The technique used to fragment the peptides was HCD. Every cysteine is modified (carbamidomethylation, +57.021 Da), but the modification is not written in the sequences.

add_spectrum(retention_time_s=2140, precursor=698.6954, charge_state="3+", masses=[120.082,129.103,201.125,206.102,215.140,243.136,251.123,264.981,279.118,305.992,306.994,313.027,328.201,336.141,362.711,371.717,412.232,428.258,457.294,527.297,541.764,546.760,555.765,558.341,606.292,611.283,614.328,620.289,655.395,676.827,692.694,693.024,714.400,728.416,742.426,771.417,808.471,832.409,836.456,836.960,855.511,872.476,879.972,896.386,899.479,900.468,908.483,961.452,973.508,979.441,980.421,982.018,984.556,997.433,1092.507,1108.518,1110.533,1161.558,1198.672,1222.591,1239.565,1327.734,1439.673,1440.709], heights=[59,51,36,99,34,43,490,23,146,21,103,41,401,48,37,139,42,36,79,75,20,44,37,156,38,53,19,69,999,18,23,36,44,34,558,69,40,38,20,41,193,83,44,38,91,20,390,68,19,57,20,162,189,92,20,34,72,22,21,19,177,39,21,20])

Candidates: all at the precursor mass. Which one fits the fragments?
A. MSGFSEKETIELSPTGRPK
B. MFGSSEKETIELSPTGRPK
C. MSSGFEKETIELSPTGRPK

B. b and y ions with a match: 22 for A, 24 for B and 21 for C.

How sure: 99%
Peaks accounted for: 120.08 (Imm-F), 129.10 (y1-H2O), 201.13 (internal LS), 215.14 (internal TI), 243.14 (internal IE), 251.12 (a2), 279.12 (b2), 328.20 (y6²⁺), 336.14 (b3), 362.71 (y7-H2O²⁺), 371.72 (y7²⁺), 412.23 (internal PTGR), 428.26 (y8²⁺), 457.29 (y4), 546.76 (b10-H2O²⁺), 555.77 (b10²⁺), 558.34 (y5), 611.28 (b11-H2O²⁺), 620.29 (b11²⁺), 655.40 (y6), 676.83 (b12²⁺), 692.69 (parent-H2O³⁺), 693.02 (parent-NH3³⁺), 728.42 (y13²⁺), 742.43 (y7), 836.46 (y15²⁺), 855.51 (y8), 879.97 (y16²⁺), 896.39 (b8), 899.48 (y17-H2O²⁺), 908.48 (y17²⁺), 973.51 (y18-NH3²⁺), 982.02 (y18²⁺), 984.56 (y9), 997.43 (b9), 1092.51 (b10-H2O), 1239.57 (b11), 1327.73 (y12), 1439.67 (b13)